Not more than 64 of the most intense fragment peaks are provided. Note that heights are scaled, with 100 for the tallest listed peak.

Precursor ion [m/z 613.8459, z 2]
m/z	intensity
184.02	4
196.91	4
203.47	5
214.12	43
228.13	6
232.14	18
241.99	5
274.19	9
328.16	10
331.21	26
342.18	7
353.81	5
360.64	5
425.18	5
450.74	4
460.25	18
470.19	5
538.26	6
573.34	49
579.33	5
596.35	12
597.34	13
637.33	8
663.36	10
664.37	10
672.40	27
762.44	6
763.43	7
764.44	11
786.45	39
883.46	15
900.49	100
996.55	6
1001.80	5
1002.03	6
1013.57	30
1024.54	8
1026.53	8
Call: GGVINNVLEVGR - secure
Modifications: none
Error: -0.5 ppm
Bonds covered: 8 of 11
Protein: Small ribosomal subunit protein bS6 (rpsF, Q8KAM1)
Position in protein: 37-48
Organism: Chlorobaculum tepidum
Order not fixed by the main ion series: G1-V3, G11-R12
Labelled peaks: 214.12: b3, 228.13: int(IN), 232.14: y2, 328.16: int(NNV), 331.21: y3, 342.18: int(INN), 460.25: y4, 538.26: b6-NH3, 573.34: y5, 637.33: b7-NH3, 672.40: y6, 786.45: y7, 883.46: y8-NH3, 900.49: y8, 996.55: y9-NH3, 1013.57: y9

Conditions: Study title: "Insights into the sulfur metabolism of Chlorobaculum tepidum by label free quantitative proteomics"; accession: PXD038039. Source organism: Chlorobaculum tepidum TLS. Digestion was done with trypsin. The method of fragmentation was HCD.